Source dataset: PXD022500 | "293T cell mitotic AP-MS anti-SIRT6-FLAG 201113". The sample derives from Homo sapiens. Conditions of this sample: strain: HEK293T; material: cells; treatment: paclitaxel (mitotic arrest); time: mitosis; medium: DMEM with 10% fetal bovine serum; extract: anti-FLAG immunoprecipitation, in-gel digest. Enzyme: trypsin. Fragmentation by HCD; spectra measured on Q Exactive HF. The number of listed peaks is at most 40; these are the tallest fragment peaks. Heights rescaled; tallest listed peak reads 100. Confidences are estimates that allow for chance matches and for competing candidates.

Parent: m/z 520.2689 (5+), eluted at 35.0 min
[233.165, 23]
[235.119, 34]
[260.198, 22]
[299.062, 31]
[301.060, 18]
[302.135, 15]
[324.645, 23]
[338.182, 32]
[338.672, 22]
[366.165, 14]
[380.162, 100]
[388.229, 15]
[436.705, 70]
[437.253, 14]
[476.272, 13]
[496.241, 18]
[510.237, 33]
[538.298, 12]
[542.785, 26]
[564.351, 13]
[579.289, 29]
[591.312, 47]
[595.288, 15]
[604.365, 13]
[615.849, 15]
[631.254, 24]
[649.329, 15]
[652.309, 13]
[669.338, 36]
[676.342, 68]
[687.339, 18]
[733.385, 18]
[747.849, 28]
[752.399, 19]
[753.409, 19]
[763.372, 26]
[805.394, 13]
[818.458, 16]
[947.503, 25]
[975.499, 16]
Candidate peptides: {"HPDSH[Carbamidomethyl]QLFIGNLPHEVDKSELK": "40%", "HPD[Carbamidomethyl]SHQLFIGNLPHEVDKSELK": "15%", "[Carbamidomethyl]-HPDSHQLFIGNLPHEVDKSELK": "10%", "something else": "35%"}
These differ only in where the modification sits.
Observed mass: 2596.308 Da
Ions assigned under the best match:
y2: 260.20
y4: 476.27
y5: 604.37
y7: 818.46
y8: 947.50
y9++: 542.79
y10++: 591.31
y13++: 733.39
b2: 235.12
b5: 631.25
b6++: 380.16
b7++: 436.71
b8++: 510.24
b10++: 595.29
b11++: 652.31